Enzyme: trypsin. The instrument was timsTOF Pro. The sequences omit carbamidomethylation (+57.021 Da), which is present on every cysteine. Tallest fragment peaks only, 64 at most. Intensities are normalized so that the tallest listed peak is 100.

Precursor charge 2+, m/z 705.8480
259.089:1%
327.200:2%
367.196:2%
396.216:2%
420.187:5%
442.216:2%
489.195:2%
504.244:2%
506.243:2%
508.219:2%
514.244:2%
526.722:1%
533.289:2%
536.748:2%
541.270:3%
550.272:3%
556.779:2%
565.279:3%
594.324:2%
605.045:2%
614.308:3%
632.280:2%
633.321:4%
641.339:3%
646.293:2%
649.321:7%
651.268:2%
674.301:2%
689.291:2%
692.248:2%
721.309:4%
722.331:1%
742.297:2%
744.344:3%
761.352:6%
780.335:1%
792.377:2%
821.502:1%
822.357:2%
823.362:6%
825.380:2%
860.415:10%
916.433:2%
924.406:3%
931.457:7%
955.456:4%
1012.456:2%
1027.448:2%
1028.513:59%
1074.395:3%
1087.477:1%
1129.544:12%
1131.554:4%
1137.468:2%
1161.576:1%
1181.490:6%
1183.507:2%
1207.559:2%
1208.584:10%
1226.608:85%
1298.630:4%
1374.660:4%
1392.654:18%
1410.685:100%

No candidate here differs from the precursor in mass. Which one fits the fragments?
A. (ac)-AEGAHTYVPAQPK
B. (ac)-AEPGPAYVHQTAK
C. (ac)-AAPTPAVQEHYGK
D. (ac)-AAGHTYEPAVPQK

Answer: C, (ac)-AAPTPAVQEHYGK.

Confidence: 0.99
Fragment matches:
ion	m/z
y3	367.196
y4	504.244
y9-NH3++	506.243
b10-NH3++	514.244
y10-NH3++	556.779
y10++	565.279
y12++	649.321
y6	761.352
y7	860.415
y8	931.457
y9	1028.513
y10	1129.544
b11	1207.559
y11-H2O	1208.584
y11	1226.608
precursor	1410.685